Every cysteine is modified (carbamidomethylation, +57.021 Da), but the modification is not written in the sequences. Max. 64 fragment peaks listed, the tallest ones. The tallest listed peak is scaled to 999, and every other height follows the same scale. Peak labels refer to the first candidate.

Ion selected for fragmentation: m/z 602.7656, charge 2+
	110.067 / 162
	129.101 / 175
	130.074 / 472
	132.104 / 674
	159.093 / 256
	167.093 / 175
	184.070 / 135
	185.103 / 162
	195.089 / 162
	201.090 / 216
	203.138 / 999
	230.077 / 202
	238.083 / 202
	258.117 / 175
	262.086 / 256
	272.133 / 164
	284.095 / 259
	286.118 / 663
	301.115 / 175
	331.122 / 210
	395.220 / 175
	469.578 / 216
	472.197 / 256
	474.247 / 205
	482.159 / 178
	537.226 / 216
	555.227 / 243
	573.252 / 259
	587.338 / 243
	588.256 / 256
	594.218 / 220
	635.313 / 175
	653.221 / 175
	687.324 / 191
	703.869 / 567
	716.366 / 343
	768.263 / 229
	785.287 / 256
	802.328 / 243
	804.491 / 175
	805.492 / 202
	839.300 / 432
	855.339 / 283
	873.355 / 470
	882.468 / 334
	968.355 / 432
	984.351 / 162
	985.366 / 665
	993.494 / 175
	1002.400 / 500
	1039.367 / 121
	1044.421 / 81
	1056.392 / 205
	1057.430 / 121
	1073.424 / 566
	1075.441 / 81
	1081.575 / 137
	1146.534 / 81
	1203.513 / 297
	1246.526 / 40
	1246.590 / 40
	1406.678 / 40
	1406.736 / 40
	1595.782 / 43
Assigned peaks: y_1 = 132.104; y_2 = 203.138; b_3 = 286.118; b_4 = 472.197; b_5 = 573.252; b_7 = 802.328; b_8 = 873.355; b_9 = 1002.400; b_10 = 1073.424; b_5-H2O = 555.227; b_7-NH3 = 785.287; b_8-H2O = 855.339; b_9-NH3 = 985.366; b_10-NH3 = 1056.392; a_3 = 258.117; internal DNA = 301.115; Imm-W = 159.093
Top hit: NGNWTDNAEAL
Probability: 99%
Elemental formula: C50H73N15O20
Error: +0.8 ppm
Share of listed intensity explained: 42%
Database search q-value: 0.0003
Precursor neutral mass: 1203.517 Da
Stretches of unproven order: N1-N3, D6-N7

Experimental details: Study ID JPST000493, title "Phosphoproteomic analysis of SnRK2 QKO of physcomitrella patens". Phosphopeptide analysis by LC-MS/MS on a TripleTOF 5600; identification with Mascot and label-free quantification with Skyline. Peptides were produced with trypsin as the protease. Spectra were acquired on TripleTOF 5600.